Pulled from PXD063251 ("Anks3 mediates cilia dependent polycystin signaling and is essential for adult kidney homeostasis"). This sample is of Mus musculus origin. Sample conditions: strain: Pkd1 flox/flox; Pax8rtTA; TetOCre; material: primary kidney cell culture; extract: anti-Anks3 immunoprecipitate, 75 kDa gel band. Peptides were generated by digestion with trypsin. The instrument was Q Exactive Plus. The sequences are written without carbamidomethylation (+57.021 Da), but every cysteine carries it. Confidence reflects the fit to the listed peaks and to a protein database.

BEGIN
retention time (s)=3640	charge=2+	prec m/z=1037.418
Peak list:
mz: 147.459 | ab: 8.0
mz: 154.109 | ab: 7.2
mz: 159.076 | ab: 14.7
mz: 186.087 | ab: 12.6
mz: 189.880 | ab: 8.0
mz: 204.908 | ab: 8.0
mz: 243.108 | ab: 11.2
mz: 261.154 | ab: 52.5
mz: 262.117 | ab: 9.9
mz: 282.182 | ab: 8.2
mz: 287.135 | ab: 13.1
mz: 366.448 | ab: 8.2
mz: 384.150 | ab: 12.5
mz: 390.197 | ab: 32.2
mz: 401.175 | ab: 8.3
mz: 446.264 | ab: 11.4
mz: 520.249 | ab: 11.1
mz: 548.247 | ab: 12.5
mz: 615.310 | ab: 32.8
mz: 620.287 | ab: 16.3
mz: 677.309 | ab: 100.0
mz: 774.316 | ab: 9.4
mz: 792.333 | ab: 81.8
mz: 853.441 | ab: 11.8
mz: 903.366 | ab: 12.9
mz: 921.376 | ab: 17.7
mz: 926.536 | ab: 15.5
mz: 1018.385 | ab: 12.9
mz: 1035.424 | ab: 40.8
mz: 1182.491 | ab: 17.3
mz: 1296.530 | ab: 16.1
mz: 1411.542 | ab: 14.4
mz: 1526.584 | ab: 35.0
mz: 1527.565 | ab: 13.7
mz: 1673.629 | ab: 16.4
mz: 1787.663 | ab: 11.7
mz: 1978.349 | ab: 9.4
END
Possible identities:
#1 SAQNFDDNFNEN(+0.98)GTEEGGK - 99%
Modifications: deamidation on N12 | Intensity explained: 75% | Bonds covered: 14 of 18 | Source protein: DnaJ homolog subfamily C member 21 (Dnajc21, E9Q8D0) | Protein positions: 393-411 | Residues whose order the peaks leave open: S1-A2, T14-E15, G17-K19
Fragment annotation: b2 at 159.076, int QN at 243.108, y3 at 261.154, int NF at 262.117, b3 at 287.135, b4-17 at 384.150, y4 at 390.197, b4 at 401.175, a5 at 520.249, b5 at 548.247, y6 at 620.287, y7 at 677.309, y8-18 at 774.316, y8 at 792.333, y9-18 at 903.366, y9 at 921.376, y10-17 at 1018.385, y10 at 1035.424, y11 at 1182.491, y12 at 1296.530, y13 at 1411.542, y14 at 1526.584